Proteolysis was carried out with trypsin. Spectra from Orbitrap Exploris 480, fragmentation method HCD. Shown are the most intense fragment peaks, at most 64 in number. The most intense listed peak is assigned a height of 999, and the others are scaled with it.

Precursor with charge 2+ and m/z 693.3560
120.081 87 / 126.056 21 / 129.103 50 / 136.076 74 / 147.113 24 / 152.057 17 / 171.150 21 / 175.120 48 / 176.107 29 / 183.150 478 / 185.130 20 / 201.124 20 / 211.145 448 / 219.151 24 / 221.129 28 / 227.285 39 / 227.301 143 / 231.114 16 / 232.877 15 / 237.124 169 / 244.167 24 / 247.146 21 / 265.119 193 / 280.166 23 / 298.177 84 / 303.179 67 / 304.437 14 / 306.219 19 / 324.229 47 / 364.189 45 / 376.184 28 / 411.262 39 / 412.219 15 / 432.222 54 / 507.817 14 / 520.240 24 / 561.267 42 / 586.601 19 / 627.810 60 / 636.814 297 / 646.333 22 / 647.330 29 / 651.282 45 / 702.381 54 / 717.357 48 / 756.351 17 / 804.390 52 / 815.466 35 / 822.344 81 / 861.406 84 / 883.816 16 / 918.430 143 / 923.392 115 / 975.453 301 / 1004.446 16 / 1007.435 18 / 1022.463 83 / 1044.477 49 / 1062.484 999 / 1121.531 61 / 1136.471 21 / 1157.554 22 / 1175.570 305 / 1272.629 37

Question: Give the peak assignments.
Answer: 175.120 (y1); 183.150 (a2); 201.124 (int. IS); 211.145 (b2); 280.166 (int. PIS-H2O); 298.177 (int. PIS); 303.179 (y2); 306.219 (b3-H2O); 324.229 (b3); 411.262 (b4); 412.219 (int. PISGG); 432.222 (y3); 561.267 (y4); 627.810 (y13-H2O²⁺); 636.814 (y13²⁺); 717.357 (y6); 804.390 (y7); 861.406 (y8); 918.430 (y9); 975.453 (y10); 1044.477 (y11-H2O); 1062.484 (y11); 1157.554 (y12-H2O); 1175.570 (y12); 1272.629 (y13)

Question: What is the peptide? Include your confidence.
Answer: LPISGGGSGVEEQR, probability 0.99

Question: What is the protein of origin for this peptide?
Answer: Low-temperature-induced 78 kDa protein (RD29A, Q06738), residues 554 to 567 (not unique: other genes encoding it, 2).

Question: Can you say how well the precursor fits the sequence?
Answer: The error is +2.0 ppm, given a calculated m/z of 693.3546.

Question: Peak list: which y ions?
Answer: y1, y2, y3, y4, y6, y7, y8, y9, y10, y11, y12 and y13.